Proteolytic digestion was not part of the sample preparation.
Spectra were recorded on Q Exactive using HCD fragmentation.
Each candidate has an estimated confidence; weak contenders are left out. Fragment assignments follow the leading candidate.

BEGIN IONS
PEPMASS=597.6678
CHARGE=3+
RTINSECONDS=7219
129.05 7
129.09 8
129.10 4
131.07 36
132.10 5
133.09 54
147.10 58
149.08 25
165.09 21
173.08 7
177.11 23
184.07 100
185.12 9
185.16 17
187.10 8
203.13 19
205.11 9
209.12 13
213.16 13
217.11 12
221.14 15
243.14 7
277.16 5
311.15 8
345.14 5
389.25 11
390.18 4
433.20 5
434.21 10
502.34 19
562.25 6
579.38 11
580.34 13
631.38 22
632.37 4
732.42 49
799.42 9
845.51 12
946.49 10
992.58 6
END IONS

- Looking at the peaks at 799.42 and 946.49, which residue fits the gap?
  The difference is 147.07, which corresponds to phenylalanine (F), residue mass 147.07.

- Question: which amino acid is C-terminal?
  L/I = leucine or isoleucine.

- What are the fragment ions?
  132.10,y1
389.25,y3
502.34,y4
631.38,y5
732.42,y6
845.51,y7
992.58,y8
213.16,b2
799.42,b7
946.49,b8
185.16,a2
345.14,int SEQ

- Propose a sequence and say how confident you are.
  VLLESEQFLTELTRL
Reliability: confident

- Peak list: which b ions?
  b2, b7 and b8.

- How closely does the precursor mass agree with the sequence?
  By calculation the m/z is 597.6681, which means an error of -0.6 ppm.

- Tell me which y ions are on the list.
  y1, y3, y4, y5, y6, y7 and y8.

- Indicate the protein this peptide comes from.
  Signal recognition particle 14 kDa protein (SRP14, P37108), residues 2 to 16.